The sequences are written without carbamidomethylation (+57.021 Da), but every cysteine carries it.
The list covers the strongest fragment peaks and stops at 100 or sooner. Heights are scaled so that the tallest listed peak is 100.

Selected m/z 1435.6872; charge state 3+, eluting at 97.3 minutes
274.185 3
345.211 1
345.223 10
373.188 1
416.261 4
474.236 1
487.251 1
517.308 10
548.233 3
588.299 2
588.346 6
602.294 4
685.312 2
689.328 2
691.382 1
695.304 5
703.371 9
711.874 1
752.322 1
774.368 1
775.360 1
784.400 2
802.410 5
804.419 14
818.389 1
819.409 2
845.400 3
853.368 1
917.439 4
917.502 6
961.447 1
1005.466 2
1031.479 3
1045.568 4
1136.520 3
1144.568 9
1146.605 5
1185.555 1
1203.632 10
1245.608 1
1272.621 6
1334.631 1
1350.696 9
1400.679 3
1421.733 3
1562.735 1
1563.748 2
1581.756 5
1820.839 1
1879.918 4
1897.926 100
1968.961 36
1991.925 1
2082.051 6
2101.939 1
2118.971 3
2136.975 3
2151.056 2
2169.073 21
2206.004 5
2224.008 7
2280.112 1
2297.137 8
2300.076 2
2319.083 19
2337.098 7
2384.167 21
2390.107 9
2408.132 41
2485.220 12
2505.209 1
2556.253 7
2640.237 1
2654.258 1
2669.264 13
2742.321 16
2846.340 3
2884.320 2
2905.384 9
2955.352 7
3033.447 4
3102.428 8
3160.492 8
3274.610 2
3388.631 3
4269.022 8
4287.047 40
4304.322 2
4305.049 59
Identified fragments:
mz,ion
274.19,y2
345.22,y3
373.19,b3
416.26,y4
474.24,b4
517.31,y5
548.23,int PYSEA
588.35,y6
602.29,b5
689.33,b6
695.30,int PYSEAF
703.37,y7
784.40,b7-H2O
802.41,b7
804.42,y8
819.41,y16²⁺
917.44,b8
917.50,y9
1031.48,b9
1045.57,y10
1144.57,b10
1146.61,y11
1203.63,y12
1272.62,b11
1350.70,y13
1400.68,b12
1421.73,y14
1563.75,b13
1820.84,b16
1879.92,y18-H2O
1897.93,y18
1968.96,y19
2082.05,y20
2118.97,b19-H2O
2136.98,b19
2151.06,y21-H2O
2169.07,y21
2206.00,b20-H2O
2224.01,b20
2280.11,y22-NH3
2297.14,y22
2319.08,b21-H2O
2337.10,b21
2384.17,y23
2390.11,b22-H2O
2408.13,b22
2485.22,y24
2505.21,b23
2556.25,y25
2654.26,y26-NH3
2742.32,y27
2884.32,b26
2905.38,y28
2955.35,b27
3033.45,y29
3102.43,b28
3274.61,y31
4305.05,precursor
Rank 1: MQLTQSLDNLQQYADATSQSLAPYSEAFGTQLTDATAAVR (99%)
PTMs: none
Precursor error: -3.4 ppm
Observed mass: 4304.040 Da

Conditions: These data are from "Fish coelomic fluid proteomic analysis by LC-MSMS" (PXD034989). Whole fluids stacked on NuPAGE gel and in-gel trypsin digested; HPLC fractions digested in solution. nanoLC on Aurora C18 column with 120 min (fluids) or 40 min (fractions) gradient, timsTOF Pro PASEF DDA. The digestion used trypsin. The instrument was timsTOF Pro.